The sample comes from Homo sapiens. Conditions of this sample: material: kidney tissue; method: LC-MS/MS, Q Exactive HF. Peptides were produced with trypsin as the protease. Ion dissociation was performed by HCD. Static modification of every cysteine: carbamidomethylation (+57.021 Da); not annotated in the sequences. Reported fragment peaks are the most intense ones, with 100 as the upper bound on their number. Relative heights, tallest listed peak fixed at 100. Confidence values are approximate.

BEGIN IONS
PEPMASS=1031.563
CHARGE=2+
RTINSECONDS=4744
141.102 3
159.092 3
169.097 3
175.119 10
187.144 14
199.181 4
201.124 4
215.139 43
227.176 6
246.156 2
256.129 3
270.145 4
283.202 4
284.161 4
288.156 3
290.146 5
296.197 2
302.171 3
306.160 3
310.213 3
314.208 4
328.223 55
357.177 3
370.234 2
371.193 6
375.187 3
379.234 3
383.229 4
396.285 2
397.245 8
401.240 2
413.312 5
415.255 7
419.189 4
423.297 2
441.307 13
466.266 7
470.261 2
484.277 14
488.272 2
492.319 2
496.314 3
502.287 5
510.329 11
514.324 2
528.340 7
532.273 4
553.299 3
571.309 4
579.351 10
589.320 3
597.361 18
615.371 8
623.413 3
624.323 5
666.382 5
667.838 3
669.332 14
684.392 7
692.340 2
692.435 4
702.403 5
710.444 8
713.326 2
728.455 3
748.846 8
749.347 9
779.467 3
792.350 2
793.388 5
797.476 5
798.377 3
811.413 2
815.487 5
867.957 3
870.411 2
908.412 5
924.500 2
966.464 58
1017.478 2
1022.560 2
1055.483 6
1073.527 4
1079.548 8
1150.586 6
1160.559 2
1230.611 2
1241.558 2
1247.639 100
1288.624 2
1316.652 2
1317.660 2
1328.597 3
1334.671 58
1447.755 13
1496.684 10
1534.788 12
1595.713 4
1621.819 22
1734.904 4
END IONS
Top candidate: TLLISSLSPALPAEHLEDR
Confidence in the match: 0.99
Mods: none | Molecular formula: C91H152N24O30 | Calculated mass: 2061.1106 Da | Share of listed intensity explained: 74% | Cleavages seen: 16 of 18 | Order taken from the database: T1-L2, P12-A13
Ions assigned: 141.102 (internal-PA-CO) | 169.097 (internal-PA) | 175.119 (y(1)) | 187.144 (a(2)) | 199.181 (internal-LL-CO) | 201.124 (internal-IS) | 215.139 (b(2)) | 227.176 (internal-LL) | 256.129 (internal-SPA) | 270.145 (internal-ISS-H2O) | 288.156 (internal-ISS) | 290.146 (y(2)) | 296.197 (internal-LIS-H2O) | 310.213 (b(3)-H2O) | 314.208 (internal-LIS) | 328.223 (b(3)) | 375.187 (internal-SSLS) | 379.234 (internal-PALP) | 401.240 (internal-LISS) | 413.312 (a(4)) | 419.189 (y(3)) | 423.297 (b(4)-H2O) | 441.307 (b(4)) | 510.329 (b(5)-H2O) | 528.340 (b(5)) | 532.273 (y(4)) | 597.361 (b(6)-H2O) | 615.371 (b(6)) | 624.323 (y(11)^2) | 667.838 (y(12)^2) | 669.332 (y(5)) | 710.444 (b(7)-H2O) | 728.455 (b(7)) | 797.476 (b(8)-H2O) | 798.377 (y(6)) | 811.413 (y(15)^2) | 815.487 (b(8)) | 867.957 (y(16)^2) | 924.500 (y(17)^2) | 966.464 (y(8)) | 1022.560 (p-H2O^2) | 1079.548 (y(9)) | 1150.586 (y(10)) | 1230.611 (y(11)-NH3) | 1247.639 (y(11)) | 1316.652 (y(12)-H2O) | 1317.660 (y(12)-H2O iso1) | 1334.671 (y(12)) | 1447.755 (y(13)) | 1534.788 (y(14)) | 1621.819 (y(15)) | 1734.904 (y(16))